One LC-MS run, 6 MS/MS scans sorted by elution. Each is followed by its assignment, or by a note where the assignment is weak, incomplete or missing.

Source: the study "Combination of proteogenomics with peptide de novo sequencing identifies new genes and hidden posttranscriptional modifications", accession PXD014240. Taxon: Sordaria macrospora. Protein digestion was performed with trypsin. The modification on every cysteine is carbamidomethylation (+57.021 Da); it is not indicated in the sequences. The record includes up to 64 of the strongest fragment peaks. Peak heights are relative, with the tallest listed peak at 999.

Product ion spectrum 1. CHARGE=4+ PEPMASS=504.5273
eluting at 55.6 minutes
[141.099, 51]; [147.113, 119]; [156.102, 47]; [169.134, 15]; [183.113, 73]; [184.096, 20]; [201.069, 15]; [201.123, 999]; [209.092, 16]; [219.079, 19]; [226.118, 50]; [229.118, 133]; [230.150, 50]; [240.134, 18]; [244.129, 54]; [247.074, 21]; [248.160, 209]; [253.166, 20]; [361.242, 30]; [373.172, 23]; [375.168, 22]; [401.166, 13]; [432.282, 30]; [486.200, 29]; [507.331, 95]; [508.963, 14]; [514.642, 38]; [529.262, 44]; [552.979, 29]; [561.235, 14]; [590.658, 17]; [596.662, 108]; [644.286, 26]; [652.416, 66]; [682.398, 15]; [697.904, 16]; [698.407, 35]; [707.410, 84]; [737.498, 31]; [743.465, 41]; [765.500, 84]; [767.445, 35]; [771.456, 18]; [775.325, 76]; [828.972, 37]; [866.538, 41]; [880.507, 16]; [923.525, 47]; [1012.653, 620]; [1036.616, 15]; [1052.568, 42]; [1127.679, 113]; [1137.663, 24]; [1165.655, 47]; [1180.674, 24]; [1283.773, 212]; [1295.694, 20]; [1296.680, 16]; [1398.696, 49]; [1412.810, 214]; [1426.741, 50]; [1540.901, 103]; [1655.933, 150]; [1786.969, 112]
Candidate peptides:
1. DLMDKEGVDLRPTIAITK	very strong
Measured neutral mass: 2014.080 Da | Order taken from the database: D1-L2, G7-V8, L10-R11, P12-I14
Peak assignments:
201.12 → a2
1012.65 → y9
1412.81 → y13
1283.77 → y12
248.16 → y2
1655.93 → y15
229.12 → b2
147.11 → y1
1127.68 → y10
1786.97 → y16
1540.90 → y14
244.13 → internal DK
230.15 → y2-H2O
743.47 → y7
432.28 → y4
361.24 → y3
373.17 → internal DKE
375.17 → internal MDK
247.07 → internal MD
219.08 → internal MD-CO
697.90 → y13-H2O 2+
401.17 → internal EGVD

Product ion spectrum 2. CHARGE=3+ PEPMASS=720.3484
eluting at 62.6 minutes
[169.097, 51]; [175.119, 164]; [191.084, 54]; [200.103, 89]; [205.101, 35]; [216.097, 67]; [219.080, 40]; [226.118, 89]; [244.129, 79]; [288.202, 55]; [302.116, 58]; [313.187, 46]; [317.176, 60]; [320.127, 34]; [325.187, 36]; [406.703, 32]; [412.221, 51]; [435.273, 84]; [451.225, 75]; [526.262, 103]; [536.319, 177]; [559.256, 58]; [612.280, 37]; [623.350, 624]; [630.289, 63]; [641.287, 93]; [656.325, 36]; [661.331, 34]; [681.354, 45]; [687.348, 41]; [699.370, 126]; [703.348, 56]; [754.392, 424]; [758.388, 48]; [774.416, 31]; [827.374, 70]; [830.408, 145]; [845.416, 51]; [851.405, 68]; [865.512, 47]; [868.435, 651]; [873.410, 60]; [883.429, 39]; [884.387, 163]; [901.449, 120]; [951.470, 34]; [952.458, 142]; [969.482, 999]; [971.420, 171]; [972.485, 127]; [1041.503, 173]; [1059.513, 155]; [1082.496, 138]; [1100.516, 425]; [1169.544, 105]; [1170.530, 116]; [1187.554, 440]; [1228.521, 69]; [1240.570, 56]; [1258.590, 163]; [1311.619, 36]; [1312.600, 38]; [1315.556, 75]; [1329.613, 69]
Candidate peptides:
1. VDKPASTMAASMTNMSTFLR	very strong
Measured neutral mass: 2158.023 Da | Order taken from the database: V1-T7
Peak assignments:
969.48 → y8
868.44 → y7
623.35 → y5
1187.55 → y10
1100.52 → y9
754.39 → y6
536.32 → y4
1041.50 → b11-H2O
175.12 → y1
1258.59 → y11
1059.51 → b11
830.41 → b8
952.46 → y8-NH3
972.49 → b10
699.37 → b7
901.45 → b9
1170.53 → y10-NH3
1169.54 → y10-H2O
435.27 → y3
244.13 → internal DK
451.23 → b9 2+
851.41 → y7-NH3
216.10 → internal TN
302.12 → internal STM-H2O
559.26 → internal PASTMA
1240.57 → y11-H2O
288.20 → y2
191.08 → internal SM-CO
412.22 → internal DKPA
169.10 → internal PA
681.35 → b7-H2O
219.08 → internal SM
883.43 → b9-H2O
1312.60 → y12-NH3
325.19 → b3-H2O
1311.62 → y12-H2O
951.47 → y8-H2O
320.13 → internal STM
406.70 → b8-H2O 2+
Likely co-fragmented peptide: AQLYANLASGAESGWDYSTR, 3+, precursor 720.67. Ions: b2 200.10, b3 313.19, y4 526.26, y5 641.29, b6 661.33, b7 774.42, y7 884.39, y8 971.42, y11 1228.52, y12 1315.56

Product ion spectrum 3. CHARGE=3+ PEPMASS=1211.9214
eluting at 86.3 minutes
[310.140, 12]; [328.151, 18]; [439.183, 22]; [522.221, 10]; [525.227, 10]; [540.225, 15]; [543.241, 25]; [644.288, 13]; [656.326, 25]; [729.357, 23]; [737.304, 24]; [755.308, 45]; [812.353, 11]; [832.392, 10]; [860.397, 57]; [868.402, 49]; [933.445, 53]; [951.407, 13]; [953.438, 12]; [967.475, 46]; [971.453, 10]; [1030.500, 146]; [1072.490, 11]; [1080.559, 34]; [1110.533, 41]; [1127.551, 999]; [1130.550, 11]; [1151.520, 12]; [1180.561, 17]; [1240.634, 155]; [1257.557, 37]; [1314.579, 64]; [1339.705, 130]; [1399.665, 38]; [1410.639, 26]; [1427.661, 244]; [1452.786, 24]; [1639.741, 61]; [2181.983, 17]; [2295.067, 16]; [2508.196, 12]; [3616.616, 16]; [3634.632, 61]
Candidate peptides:
1. LYSLHDMPDNAGIPDPETSQIVLPPPMNLSSER	strong
Measured neutral mass: 3632.742 Da | Order taken from the database: L1-D6, P8-A11, P14-D15, P16-Q20, P26-R33
Peak assignments:
1127.55 → y10
1427.66 → b13
1240.63 → y11
1030.50 → y9
1339.71 → y12
1314.58 → b12
1639.74 → b15
860.40 → b7
933.45 → y8
1110.53 → y10-NH3
1399.67 → a13
1257.56 → b11
1410.64 → b13-NH3
656.33 → internal PETSQI
543.24 → internal PETSQ
1452.79 → y13
729.36 → b6
439.18 → internal PDPE
328.15 → internal PET
2181.98 → b20
2295.07 → b21
310.14 → internal PDP

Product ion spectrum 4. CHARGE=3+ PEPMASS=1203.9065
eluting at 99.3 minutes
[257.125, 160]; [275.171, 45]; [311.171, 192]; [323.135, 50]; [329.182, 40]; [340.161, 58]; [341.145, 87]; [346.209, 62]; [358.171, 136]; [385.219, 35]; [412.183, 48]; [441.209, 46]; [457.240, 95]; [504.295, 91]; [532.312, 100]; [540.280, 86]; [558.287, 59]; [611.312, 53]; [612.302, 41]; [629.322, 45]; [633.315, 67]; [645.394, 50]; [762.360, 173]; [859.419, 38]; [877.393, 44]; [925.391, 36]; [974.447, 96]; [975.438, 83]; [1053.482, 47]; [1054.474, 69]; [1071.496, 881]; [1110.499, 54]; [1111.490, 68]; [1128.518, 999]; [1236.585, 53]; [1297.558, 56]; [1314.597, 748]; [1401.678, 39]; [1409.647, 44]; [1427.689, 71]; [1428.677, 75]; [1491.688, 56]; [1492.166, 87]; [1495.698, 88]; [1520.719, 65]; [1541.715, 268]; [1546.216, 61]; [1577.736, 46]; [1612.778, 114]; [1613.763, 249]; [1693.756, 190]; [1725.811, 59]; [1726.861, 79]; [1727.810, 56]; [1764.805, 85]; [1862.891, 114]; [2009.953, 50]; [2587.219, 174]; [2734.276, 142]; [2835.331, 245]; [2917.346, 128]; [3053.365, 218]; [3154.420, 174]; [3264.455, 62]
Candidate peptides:
1. VTQQTAM[+15.9949]TFDAAATFFHLANIWGPPDEETQQK	very strong
Measured neutral mass: 3608.698 Da | Order taken from the database: V1-Q3, M7-T8, F9-F15, P25-D26, E28-Q30, Q31-K32
Peak assignments:
1128.52 → y10
1071.50 → y9
1314.60 → y11
1541.72 → y13
311.17 → b3-H2O
762.36 → y6
257.13 → internal QQ
358.17 → internal TQQ
1862.89 → y16
1612.78 → y14
974.45 → y8
457.24 → b4
540.28 → b5-H2O
1427.69 → y12
1054.47 → y9-NH3
1111.49 → y10-NH3
633.32 → y5
3264.46 → y29-NH3
1725.81 → y15
558.29 → b5
340.16 → internal TQQ-H2O
1297.56 → y11-NH3
1110.50 → y10-H2O
611.31 → b6-H2O
2009.95 → y17
1053.48 → y9-H2O
275.17 → y2
629.32 → b6
877.39 → b8
1409.65 → y12-H2O
612.30 → b6-NH3
329.18 → b3
385.22 → y3-H2O

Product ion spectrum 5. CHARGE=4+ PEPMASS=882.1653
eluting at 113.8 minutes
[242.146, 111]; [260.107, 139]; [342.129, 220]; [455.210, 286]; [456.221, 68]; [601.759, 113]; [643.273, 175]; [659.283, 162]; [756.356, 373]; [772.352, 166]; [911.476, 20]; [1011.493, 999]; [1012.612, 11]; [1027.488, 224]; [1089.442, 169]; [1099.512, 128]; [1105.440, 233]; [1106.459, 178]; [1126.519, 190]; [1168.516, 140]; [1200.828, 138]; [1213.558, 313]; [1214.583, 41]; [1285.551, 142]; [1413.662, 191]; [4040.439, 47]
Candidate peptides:
1. DPEIMGIMSDPVM[+15.9949]QAILQQAQSDPAALSEHMR	weak
2. DPEIMGIM[+15.9949]SDPVMQAILQQAQSDPAALSEHMR	weak
3. DPEIM[+15.9949]GIMSDPVMQAILQQAQSDPAALSEHMR	very weak
Too few site-determining ions to place the modification firmly.
Measured neutral mass: 3524.632 Da
Peak assignments, taking the likeliest candidate:
1011.49 → y9
756.36 → b7
1213.56 → y11
455.21 → b4
342.13 → b3
1126.52 → y10
643.27 → b6
1089.44 → b10
659.28 → y5
1285.55 → b12
1168.52 → b11-H2O
242.15 → internal LQ

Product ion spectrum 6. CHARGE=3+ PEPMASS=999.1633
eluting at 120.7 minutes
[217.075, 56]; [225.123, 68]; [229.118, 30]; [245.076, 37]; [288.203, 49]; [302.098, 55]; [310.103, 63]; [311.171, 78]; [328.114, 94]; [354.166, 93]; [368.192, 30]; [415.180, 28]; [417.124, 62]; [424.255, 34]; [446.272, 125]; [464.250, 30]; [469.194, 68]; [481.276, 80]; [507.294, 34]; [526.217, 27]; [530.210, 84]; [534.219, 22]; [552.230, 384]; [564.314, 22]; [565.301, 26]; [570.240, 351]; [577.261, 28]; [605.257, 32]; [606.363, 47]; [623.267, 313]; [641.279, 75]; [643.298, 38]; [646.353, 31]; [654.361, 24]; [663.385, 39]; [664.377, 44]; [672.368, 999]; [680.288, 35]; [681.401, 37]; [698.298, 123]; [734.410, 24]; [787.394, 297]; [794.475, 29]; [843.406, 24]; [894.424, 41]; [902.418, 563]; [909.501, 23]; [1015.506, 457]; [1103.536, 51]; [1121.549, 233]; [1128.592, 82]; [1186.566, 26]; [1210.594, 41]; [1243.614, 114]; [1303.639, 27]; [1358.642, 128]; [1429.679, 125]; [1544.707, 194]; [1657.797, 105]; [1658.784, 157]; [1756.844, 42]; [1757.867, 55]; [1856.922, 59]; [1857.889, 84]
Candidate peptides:
1. QLEDTAGPVNITVIDADDLLDDPEGTLR	very strong
Measured neutral mass: 2994.468 Da | Order taken from the database: Q1-T12, P23-E24, G25-T26, L27-R28
Peak assignments:
672.37 → y6
902.42 → y8
1015.51 → y9
570.24 → b5-NH3
787.39 → y7
1121.55 → b11-NH3
1544.71 → y14
1358.64 → y12
446.27 → y4
1429.68 → y13
698.30 → b7-NH3
1243.61 → y11
1657.80 → y15
328.11 → internal DDP
354.17 → b3-NH3
1128.59 → y10
311.17 → internal PVN
641.28 → b6-NH3
225.12 → b2-NH3
469.19 → b4-NH3
417.12 → internal DADD
302.10 → internal DAD
288.20 → y2
1756.84 → y16
894.42 → b9-NH3
245.08 → internal ED
424.26 → internal PVNI
368.19 → internal GPVN
229.12 → internal ID
415.18 → internal IDAD
654.36 → y6-H2O